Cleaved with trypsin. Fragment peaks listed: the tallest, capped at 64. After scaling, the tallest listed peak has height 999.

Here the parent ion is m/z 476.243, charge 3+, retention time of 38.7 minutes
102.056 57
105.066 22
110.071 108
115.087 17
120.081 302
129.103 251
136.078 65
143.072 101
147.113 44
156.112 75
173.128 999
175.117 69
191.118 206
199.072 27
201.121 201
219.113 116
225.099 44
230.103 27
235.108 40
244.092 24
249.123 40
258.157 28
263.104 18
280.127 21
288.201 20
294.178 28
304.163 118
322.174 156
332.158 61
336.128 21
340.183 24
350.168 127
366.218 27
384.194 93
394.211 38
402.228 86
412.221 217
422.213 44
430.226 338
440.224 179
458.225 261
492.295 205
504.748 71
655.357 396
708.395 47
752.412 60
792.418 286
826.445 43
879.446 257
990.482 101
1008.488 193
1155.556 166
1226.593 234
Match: SIAFESHYGFLR
Assignment confidence: 0.99
Runners-up: none close
Chemical formula: C67H95N17O18 | Calculated mass: 1425.7041 Da | Explained intensity: 63% | Bond coverage: 9 of 11
Marked peaks:
175.117: y(1)
288.201: y(2)
492.295: y(4)
655.357: y(5)
792.418: y(6)
879.446: y(7)
440.224: y(7) 2+
1008.488: y(8)
504.748: y(8) 2+
1155.556: y(9)
1226.593: y(10)
201.121: b(2)
990.482: y(8)-H2O
173.128: a(2)
191.118: AF-CO internal
219.113: AF internal
225.099: SH internal
102.056: imm E
110.071: imm H
120.081: imm F
136.078: imm Y